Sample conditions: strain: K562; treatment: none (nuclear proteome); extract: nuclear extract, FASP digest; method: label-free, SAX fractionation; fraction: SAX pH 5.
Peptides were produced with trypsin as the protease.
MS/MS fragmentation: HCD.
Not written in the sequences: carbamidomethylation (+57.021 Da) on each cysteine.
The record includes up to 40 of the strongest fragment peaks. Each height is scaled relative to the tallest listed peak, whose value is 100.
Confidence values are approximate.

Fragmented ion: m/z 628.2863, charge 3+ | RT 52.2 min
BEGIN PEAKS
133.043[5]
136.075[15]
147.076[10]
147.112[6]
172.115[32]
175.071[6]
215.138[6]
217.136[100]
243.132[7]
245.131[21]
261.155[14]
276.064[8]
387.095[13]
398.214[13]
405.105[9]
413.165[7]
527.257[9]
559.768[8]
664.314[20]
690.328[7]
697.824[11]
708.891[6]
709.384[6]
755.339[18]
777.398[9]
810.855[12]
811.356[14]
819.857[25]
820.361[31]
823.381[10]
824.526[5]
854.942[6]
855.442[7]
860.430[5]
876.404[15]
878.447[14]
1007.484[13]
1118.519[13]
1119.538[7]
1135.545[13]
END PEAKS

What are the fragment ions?
  147.112 y1
  261.155 y2
  398.214 y3
  527.257 y4
  664.314 y5
  777.398 y6
  878.447 y7
  1007.484 y8
  1135.545 y9
  697.824 y11(2+)
  755.339 y12(2+)
  819.857 y13(2+)
  876.404 y14(2+)
  245.131 b2
  860.430 y7-H2O
  1118.519 y9-NH3
  559.768 y9-NH3(2+)
  810.855 y13-H2O(2+)
  217.136 a2
  215.138 internal-TI
  243.132 internal-LE
  276.064 internal-DC
  387.095 internal-EDC-H2O
  405.105 internal-EDC
  133.043 immonium C(cam)
  811.356 y13-H2O(2+) isotope
  820.361 y13(2+) isotope

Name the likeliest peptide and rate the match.
MLEDCVQETIHEHNK (0.99)

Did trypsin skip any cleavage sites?
The peptide contains none.

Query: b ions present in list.
b2.